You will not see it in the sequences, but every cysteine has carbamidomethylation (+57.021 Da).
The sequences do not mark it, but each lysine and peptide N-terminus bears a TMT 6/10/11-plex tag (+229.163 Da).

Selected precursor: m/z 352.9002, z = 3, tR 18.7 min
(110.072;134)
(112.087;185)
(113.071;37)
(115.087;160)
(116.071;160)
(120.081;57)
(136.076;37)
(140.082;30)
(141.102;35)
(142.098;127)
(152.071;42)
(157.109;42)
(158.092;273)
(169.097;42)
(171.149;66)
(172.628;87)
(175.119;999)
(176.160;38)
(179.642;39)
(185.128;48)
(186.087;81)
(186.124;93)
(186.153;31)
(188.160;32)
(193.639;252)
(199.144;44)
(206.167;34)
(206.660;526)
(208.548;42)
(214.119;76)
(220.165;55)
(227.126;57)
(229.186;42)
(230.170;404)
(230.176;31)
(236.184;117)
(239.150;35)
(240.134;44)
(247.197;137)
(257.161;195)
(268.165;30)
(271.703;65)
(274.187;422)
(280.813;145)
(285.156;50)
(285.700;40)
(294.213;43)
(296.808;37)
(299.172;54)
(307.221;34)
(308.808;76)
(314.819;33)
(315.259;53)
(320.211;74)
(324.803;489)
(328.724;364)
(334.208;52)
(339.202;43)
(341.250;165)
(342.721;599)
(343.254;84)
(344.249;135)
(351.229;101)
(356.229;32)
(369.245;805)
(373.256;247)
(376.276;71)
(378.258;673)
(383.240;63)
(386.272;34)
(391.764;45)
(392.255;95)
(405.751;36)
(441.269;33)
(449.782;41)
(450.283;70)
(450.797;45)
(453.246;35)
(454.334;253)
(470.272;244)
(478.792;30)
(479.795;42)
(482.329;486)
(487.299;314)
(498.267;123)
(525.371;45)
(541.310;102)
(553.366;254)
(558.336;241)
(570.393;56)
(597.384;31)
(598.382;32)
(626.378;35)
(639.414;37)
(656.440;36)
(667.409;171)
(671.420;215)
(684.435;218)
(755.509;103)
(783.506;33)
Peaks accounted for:
y1: 175.119
y2: 274.187
y3: 373.256
y4: 487.299
y5: 558.336
y6: 671.420
b1: 386.272
b1^2: 193.639
b3: 570.393
b3^2: 285.700
b4: 684.435
b4^2: 342.721
b5: 783.506
b5^2: 392.255
y1-18: 157.109
y1-17: 158.092
y2-17: 257.161
y3-17: 356.229
y4-17: 470.272
y5-17: 541.310
b2-17: 482.329
b3-17: 553.366
b4-17: 667.409
b4-17^2: 334.208
a4: 656.440
a5: 755.509
internal VV-28: 171.149
internal LA: 185.128
internal AN: 186.087
internal NV-28: 186.124
internal VV: 199.144
internal NV: 214.119
internal ANV: 285.156
internal LAN: 299.172
Imm-R-17: 112.087
whole tag: 230.170
Suggested sequence: RLANVVR
Match confidence: confident
Monoisotopic mass: 1055.6767 Da; Cleavages seen: 6 of 6; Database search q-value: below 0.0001; Measured neutral mass: 1055.679 Da

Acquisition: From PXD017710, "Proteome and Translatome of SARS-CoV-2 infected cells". The biological source of the sample is Homo sapiens. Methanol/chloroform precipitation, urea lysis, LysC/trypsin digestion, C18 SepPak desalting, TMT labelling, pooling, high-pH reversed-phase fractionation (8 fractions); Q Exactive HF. Recorded for this sample: run type: fraction series; material: cells; fraction: 7. The digestion used trypsin. Fragmentation by HCD; spectra measured on Q Exactive HF.